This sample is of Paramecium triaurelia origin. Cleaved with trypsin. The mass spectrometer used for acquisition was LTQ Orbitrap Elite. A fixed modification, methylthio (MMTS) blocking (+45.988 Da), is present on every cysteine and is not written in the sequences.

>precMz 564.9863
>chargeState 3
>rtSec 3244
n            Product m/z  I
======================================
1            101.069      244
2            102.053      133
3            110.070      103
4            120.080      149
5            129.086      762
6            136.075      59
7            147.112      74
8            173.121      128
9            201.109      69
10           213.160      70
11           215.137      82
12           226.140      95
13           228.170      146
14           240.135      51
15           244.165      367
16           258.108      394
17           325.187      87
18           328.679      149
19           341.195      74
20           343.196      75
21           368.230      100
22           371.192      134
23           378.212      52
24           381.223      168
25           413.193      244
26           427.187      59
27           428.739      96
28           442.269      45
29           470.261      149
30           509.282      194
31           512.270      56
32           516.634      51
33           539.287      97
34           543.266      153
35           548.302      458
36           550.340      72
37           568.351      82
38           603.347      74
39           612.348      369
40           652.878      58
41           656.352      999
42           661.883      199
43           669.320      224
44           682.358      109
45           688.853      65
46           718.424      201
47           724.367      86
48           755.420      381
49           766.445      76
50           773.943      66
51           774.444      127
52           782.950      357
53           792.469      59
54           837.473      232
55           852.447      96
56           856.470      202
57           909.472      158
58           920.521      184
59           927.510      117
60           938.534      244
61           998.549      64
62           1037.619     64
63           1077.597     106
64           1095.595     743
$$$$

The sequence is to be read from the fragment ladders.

Precursor: m/z 564.9863; charge: 3+; neutral mass: 1691.937 Da.

Reading the y ions from the C-terminus, with water plus a proton (19.018) as the start:
y1 147.112: +128.094 = K
y2 244.165: +97.053 = P
y3 381.223: +137.058 = H
y4 509.282: +128.059 = Q
y5 656.352: +147.070 = F
y6 755.420: +99.068 = V
y7 856.470: +101.050 = T
y8 927.510: +71.040 = A
y9 998.549: +71.039 = A
y10 1095.595: +97.046 = P
Whole peptide (MH+) minus the last y ion: 597.35 = a gap of unknown composition

We read the b series from the N-terminus, starting from a proton (1.007):
b ion 258.108: +257.101 = a gap, perhaps A + W, or E + Q
b ion 371.192: +113.084 = L/I
b ion 470.261: +99.069 = V
b ion 766.445: +296.184 = a gap of unknown composition
b ion 837.473: +71.028 = A
b ion 938.534: +101.061 = T

Given the precursor mass, the b ion at 470.261 and the y ion at 1095.595 break bonds that are 128.10 apart: K

Partial sequence: [257.101 Da]LVKPAATVFQHPK. L = Leu or Ile.

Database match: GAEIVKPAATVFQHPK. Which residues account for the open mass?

GAE weighs 257.101, for the gap of 257.101.
The whole peptide comes to 1691.936 Da, against 1691.937 measured.

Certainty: near certain
Annotated peaks: 101.069 a2 | 102.053 E immonium | 110.070 H immonium | 120.080 F immonium | 147.112 y1 | 213.160 IV internal | 228.170 VK internal | 240.135 PAA internal | 244.165 y2 | 258.108 b3 | 328.679 y5²⁺ | 343.196 a4 | 368.230 KPAA internal | 371.192 b4 | 378.212 y6²⁺ | 381.223 y3 | 413.193 FQH internal | 428.739 y7²⁺ | 442.269 a5 | 470.261 b5 | 509.282 y4 | 539.287 y10-H2O²⁺ | 548.302 y10²⁺ | 603.347 y11-H2O²⁺ | 612.348 y11²⁺ | 652.878 y12-H2O²⁺ | 656.352 y5 | 661.883 y12²⁺ | 718.424 y13²⁺ | 755.420 y6 | 766.445 b8 | 773.943 y14-H2O²⁺ | 774.444 y14-NH3²⁺ | 782.950 y14²⁺ | 837.473 b9 | 856.470 y7 | 920.521 b10-H2O | 927.510 y8 | 938.534 b10 | 998.549 y9 | 1077.597 y10-H2O | 1095.595 y10